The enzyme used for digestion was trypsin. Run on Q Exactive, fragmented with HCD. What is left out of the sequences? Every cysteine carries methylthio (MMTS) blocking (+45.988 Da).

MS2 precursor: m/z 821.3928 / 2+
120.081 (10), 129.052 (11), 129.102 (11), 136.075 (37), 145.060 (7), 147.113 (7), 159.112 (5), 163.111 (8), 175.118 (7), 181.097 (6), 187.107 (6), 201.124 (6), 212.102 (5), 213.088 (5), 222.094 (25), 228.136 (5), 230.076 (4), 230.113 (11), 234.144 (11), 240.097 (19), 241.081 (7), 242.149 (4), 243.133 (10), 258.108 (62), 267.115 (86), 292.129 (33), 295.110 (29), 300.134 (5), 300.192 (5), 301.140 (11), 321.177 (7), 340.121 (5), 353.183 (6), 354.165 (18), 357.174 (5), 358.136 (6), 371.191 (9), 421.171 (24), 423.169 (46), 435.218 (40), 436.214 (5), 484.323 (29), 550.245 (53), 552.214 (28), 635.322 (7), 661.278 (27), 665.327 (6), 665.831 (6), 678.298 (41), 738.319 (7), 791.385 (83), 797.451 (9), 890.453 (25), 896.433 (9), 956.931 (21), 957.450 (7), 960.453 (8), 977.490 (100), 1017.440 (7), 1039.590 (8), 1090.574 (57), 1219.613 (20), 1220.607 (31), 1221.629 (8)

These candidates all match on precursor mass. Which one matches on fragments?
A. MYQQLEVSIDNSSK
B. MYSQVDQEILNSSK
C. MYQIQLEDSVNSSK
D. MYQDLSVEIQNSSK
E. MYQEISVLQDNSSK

E
Totals of matched b and y ions: 8 for A, 5 for B, 7 for C, 8 for D and 14 for E.

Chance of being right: 0.99
Assignments: y9 (977.49), a2 (267.12), y7 (791.39), internal-QE (258.11), y10 (1090.57), y5 (550.25), b3 (423.17), y6 (678.30), y4 (435.22), Y immonium (136.08), internal-YQ (292.13), b2 (295.11), b4 (552.21), y6-NH3 (661.28), y8 (890.45), internal-YQE (421.17), y11 (1219.61), internal-QE-H2O (240.10), y2 (234.14), internal-QE-CO (230.11), y1-H2O (129.10), internal-EI (243.13), internal-QEI (371.19), y9-NH3 (960.45), y3 (321.18), y1 (147.11), y12-NH3^2 (665.83), y12-H2O^2 (665.33), internal-QEI-H2O (353.18), internal-SV (187.11), internal-IS (201.12), internal-QDN (358.14), internal-SV-CO (159.11), internal-ISV (300.19), internal-LQD (357.17), internal-LQ (242.15), internal-DN (230.08)